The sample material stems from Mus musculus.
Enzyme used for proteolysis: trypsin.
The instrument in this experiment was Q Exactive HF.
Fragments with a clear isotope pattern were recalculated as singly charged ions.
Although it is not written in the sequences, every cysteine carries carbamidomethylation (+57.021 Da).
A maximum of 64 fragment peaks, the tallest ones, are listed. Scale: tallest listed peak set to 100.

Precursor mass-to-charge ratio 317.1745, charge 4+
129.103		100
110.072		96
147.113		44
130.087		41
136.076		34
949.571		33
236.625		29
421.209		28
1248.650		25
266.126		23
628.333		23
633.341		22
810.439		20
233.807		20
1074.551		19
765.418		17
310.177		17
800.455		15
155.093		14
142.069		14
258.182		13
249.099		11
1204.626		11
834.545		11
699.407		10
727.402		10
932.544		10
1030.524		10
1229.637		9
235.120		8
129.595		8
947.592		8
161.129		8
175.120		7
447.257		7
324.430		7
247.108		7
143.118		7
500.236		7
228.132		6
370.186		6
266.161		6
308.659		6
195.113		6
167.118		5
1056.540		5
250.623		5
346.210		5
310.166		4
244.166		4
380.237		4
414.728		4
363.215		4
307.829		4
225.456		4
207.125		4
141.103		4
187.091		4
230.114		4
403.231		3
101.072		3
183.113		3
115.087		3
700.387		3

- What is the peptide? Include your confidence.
  HQPHKVTQYK
Confidence: very high, 99%
Could also be: none

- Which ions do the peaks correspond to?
  - 101.072: imm. Q
- 110.072: imm. H
- 129.103: y1-H2O
- 130.087: y1-NH3
- 136.076: imm. Y
- 147.113: y1
- 249.099: b2-NH3
- 250.623: b4++
- 266.126: b2
- 310.177: y2
- 363.215: internal PHK
- 414.728: b7++
- 421.209: y3-NH3
- 500.236: b4
- 628.333: b5
- 633.341: precursor++
- 699.407: a6
- 727.402: b6
- 810.439: b7-H2O